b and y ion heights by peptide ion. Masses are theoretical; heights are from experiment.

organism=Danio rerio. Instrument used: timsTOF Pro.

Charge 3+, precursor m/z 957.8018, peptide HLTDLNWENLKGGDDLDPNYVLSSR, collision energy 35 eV
- 561.336:100 "y5"
- 935.495:71 "y8"
- 1009.474:58 "b8"
- 562.262:50 "b9++"
- 251.150:48 "b2"
- 580.309:48 "b5"
- 797.386:37 "b14++"
- 724.399:35 "y6"
- 1089.527:16 "y19++"
- 1236.601:16 "b10"

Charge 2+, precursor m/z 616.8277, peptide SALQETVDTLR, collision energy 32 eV
- 833.436:100 "y7"
- 389.251:94 "y3"
- 961.495:71 "y8"
- 603.346:65 "y5"
- 504.278:62 "y4"
- 704.394:44 "y6"
- 1074.579:25 "y9"

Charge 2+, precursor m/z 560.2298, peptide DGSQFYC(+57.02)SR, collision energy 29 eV
- 585.245:100 "y4"
- 422.182:66 "y3"
- 732.313:46 "y5"
- 698.278:31 "b6"
- 535.215:26 "b5"
- 260.088:21 "b3"
- 388.146:18 "b4"
- 860.372:10 "y6"
- 947.404:7 "y7"
- 262.151:6 "y2"

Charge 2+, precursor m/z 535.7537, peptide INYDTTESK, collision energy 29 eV
- 843.373:100 "y7"
- 464.235:77 "y4"
- 228.134:71 "b2"
- 363.187:56 "y3"
- 957.416:51 "y8"
- 234.145:48 "y2"
- 680.310:48 "y6"
- 565.283:36 "y5"
- 837.362:25 "b7"
- 506.225:20 "b4"
- 924.395:9 "b8"

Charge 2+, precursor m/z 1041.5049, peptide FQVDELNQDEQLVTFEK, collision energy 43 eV
- 490.230:100 "b4"
- 619.272:98 "b5"
- 375.203:72 "b3"
- 732.356:56 "b6"
- 276.134:43 "b2"
- 623.340:43 "y5"
- 524.271:41 "y4"
- 993.525:37 "y8"
- 1108.552:37 "y9"
- 423.224:19 "y3"

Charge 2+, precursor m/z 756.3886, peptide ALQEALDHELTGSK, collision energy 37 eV
- 234.145:100 "y2"
- 313.187:65 "b3"
- 886.427:53 "y8"
- 505.298:41 "y5"
- 442.230:40 "b4"
- 999.511:38 "y9"
- 771.400:31 "y7"
- 878.437:26 "b8"
- 1221.611:22 "b11"
- 513.267:14 "b5"
- 634.341:12 "y6"
- 1199.590:11 "y11"

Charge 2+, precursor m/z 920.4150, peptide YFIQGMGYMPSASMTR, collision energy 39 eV
- 311.139:100 "b2"
- 565.276:76 "y5"
- 609.303:68 "b5"
- 1100.486:66 "y10"
- 494.239:59 "y4"
- 749.361:57 "y7"
- 652.308:54 "y6"
- 1043.465:54 "y9"
- 552.282:53 "b4"
- 740.344:39 "b6"
- 797.365:38 "b7"
- 1091.469:37 "b9"
- 960.428:32 "b8"
- 1416.607:32 "y13"
- 880.402:28 "y8"
- 1288.548:17 "y12"
- 1231.527:13 "y11"
- 424.223:12 "b3"

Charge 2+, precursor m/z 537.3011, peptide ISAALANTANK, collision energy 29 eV
- 960.511:100 "y10"
- 547.283:96 "y5"
- 343.198:65 "b4"
- 731.405:62 "y7"
- 618.321:58 "y6"
- 332.193:52 "y3"
- 201.123:51 "b2"
- 641.362:51 "b7"
- 433.241:49 "y4"
- 802.442:46 "y8"
- 873.479:44 "y9"
- 272.160:40 "b3"
- 456.282:40 "b5"
- 261.156:36 "y2"
- 927.489:13 "b10"
- 527.319:12 "b6"
- 742.409:12 "b8"

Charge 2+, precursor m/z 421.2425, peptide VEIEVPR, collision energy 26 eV
- 613.367:100 "y5"
- 500.283:96 "y4"
- 742.409:73 "y6"
- 371.240:60 "y3"
- 229.118:39 "b2"
- 272.172:35 "y2"
- 471.245:30 "b4"
- 342.202:29 "b3"

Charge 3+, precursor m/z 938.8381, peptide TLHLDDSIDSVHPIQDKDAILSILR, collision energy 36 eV
- 741.438:100 "y13++"
- 667.323:72 "b12++"
- 352.198:63 "b3"
- 401.287:59 "y3"
- 572.340:50 "y10++"
- 957.981:49 "b17++"
- 514.827:46 "y9++"
- 1175.616:46 "y21++"
- 1232.158:46 "y22++"
- 695.336:42 "b6"
- 1118.103:40 "y20++"
- 785.524:37 "y7"
- 772.391:36 "b14++"
- 809.967:31 "y14++"
- 1060.589:30 "y19++"
- 488.319:25 "y4"
- 580.309:25 "b5"
- 903.018:24 "y16++"
- 1028.646:23 "y9"
- 1010.479:22 "b9"
- 895.452:21 "b8"
- 900.551:20 "y8"
- 1143.673:11 "y10"
- 601.403:9 "y5"
- 1196.579:9 "b11"
- 465.282:8 "b4"
- 960.531:8 "y17++"
- 1097.511:8 "b10"

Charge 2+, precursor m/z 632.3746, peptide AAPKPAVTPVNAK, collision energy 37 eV
- 528.314:100 "y5"
- 896.520:88 "y9"
- 799.467:59 "y8"
- 332.193:45 "y3"
- 629.362:32 "y6"
- 833.488:21 "b9"
- 635.388:19 "b7"
- 1117.636:19 "b12"
- 368.229:16 "b4"
- 736.435:13 "b8"
- 932.556:11 "b10"
- 431.261:10 "y4"
- 728.430:8 "y7"
- 536.319:4 "b6"
- 1024.615:4 "y10"
- 1121.668:4 "y11"
- 465.282:4 "b5"
- 1046.599:4 "b11"

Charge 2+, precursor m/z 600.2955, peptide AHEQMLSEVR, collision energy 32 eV
- 991.488:100 "y8"
- 338.146:90 "b3"
- 490.262:77 "y4"
- 710.329:60 "b6"
- 603.346:46 "y5"
- 734.387:44 "y6"
- 274.187:40 "y2"
- 466.204:35 "b4"
- 862.445:32 "y7"
- 597.245:25 "b5"
- 209.103:23 "b2"
- 926.404:14 "b8"
- 403.230:13 "y3"

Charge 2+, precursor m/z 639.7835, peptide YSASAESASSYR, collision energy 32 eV
- 670.315:100 "y6"
- 480.209:93 "b5"
- 957.427:81 "y9"
- 583.283:78 "y5"
- 1028.464:46 "y10"
- 799.358:43 "y7"
- 322.140:41 "b3"
- 1115.496:20 "y11"
- 870.395:17 "y8"
- 512.246:13 "y4"
- 696.284:13 "b7"

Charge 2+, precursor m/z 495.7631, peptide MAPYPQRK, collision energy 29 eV
- 528.325:100 "y4"
- 691.389:34 "y5"
- 788.441:32 "y6"
- 203.085:30 "b2"
- 303.214:23 "y2"
- 859.478:20 "y7"
- 431.272:19 "y3"
- 844.413:5 "b7"
- 300.138:5 "b3"